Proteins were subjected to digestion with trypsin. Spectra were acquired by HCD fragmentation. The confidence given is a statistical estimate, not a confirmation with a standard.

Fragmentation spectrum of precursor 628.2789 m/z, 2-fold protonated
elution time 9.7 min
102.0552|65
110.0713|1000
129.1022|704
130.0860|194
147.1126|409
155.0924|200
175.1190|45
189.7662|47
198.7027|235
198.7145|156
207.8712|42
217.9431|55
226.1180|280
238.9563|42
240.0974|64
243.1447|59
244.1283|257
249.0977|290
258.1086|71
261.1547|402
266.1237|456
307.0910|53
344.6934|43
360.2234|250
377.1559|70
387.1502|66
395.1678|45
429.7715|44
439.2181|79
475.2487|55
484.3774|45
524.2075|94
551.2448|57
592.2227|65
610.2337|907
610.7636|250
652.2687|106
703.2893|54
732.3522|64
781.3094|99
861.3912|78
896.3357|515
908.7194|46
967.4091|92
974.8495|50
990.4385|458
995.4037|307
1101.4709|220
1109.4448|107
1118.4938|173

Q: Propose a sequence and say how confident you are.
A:
* HQEEQEDVNK - very high, 99%

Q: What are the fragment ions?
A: 147.1126 is y1 | 261.1547 is y2 | 360.2234 is y3 | 475.2487 is y4 | 732.3522 is y6 | 861.3912 is y7 | 990.4385 is y8 | 1118.4938 is y9 | 266.1237 is b2 | 395.1678 is b3 | 524.2075 is b4 | 652.2687 is b5 | 781.3094 is b6 | 896.3357 is b7 | 995.4037 is b8 | 1109.4448 is b9 | 129.1022 is y1-H2O | 130.0860 is y1-NH3 | 243.1447 is y2-H2O | 244.1283 is y2-NH3 | 1101.4709 is y9-NH3 | 249.0977 is b2-NH3 | 377.1559 is b3-H2O | 967.4091 is a8 | 240.0974 is QE-H2O internal | 258.1086 is QE internal | 387.1502 is QEE internal | 102.0552 is imm(E) | 110.0713 is imm(H)

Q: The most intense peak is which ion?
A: That's imm(H) at m/z 110.0713, in other words the immonium ion of histidine.